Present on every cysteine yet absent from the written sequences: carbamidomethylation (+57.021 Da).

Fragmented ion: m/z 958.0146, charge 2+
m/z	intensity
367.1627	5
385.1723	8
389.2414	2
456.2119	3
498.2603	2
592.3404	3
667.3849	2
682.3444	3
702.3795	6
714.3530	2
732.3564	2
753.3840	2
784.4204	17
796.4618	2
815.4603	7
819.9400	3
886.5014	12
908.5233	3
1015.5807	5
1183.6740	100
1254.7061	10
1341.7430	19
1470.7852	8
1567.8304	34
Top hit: LYAPESAP(+15.99)ALALNAQIEK (low)
Peak labels: 385.1723 (internal-APES) | 389.2414 (y3) | 592.3404 (y11^2) | 702.3795 (y6) | 714.3530 (b7-H2O) | 732.3564 (b7) | 784.4204 (y15^2) | 815.4603 (y7) | 819.9400 (y16^2) | 886.5014 (y8) | 1183.6740 (y11) | 1254.7061 (y12) | 1341.7430 (y13) | 1470.7852 (y14) | 1567.8304 (y15)

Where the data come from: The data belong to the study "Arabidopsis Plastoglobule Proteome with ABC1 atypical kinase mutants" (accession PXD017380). The specimen is from Arabidopsis thaliana. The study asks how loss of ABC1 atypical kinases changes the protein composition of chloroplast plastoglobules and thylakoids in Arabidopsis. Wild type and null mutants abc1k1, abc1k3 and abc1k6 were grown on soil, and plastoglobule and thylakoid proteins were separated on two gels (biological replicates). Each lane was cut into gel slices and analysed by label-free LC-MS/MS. Conditions of this sample: strain: Col-0; time: 2.5 weeks growth; medium: soil, 16 hour photoperiod. Protein cleavage by trypsin. What were the spectra measured on? Q Exactive.